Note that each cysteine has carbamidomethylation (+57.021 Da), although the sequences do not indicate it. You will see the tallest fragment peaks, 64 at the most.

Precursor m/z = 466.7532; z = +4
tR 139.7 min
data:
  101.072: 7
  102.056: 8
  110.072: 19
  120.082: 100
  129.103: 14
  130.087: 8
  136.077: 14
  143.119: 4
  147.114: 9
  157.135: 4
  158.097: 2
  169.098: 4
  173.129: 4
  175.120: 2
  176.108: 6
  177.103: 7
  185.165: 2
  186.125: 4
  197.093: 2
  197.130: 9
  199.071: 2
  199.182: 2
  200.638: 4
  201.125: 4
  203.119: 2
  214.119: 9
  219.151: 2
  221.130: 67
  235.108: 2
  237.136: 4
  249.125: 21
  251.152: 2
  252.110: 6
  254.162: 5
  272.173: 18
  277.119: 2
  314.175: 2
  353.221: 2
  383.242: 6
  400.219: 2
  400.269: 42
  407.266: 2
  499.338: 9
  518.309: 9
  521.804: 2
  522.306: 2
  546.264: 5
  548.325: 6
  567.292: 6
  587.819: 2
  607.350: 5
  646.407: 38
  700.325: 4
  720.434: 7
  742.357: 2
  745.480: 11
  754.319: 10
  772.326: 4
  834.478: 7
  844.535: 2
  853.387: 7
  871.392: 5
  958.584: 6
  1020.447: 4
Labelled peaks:
mz,ion
147.114,y1 +K
400.269,y3 +PR
200.638,y3^2+
499.338,y4 +V
646.407,y5 +F
745.480,y6 +V
958.584,y8 +NV
548.325,y9^2+ +H
249.125,b2 +TF
1020.447,b8
129.103,y1-H2O
130.087,y1-NH3
383.242,y3-NH3
221.130,a2
186.125,internal NV-CO
197.130,internal VP
214.119,internal NV
251.152,internal LH
252.110,internal HN
254.162,internal PR
277.119,internal FE
102.056,imm. E
110.072,imm. H
120.082,imm. F
136.077,imm. Y
ID: TFEDYLHNVVFVPRK [almost certain, 99%]
Modifications: none | Formula: C88H130N22O23 | Share of listed intensity explained: 72% | Bond coverage: 9 of 14 | Protein: Insulin receptor (INSR, P06213) | Position in protein: 731-745 | Organism: Homo sapiens

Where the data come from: The sample under study is from Homo sapiens. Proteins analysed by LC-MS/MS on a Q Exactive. Conditions of this sample: method: Q Exactive, LC-MS/MS. Proteins were proteolysed with trypsin. Precursors were fragmented using HCD.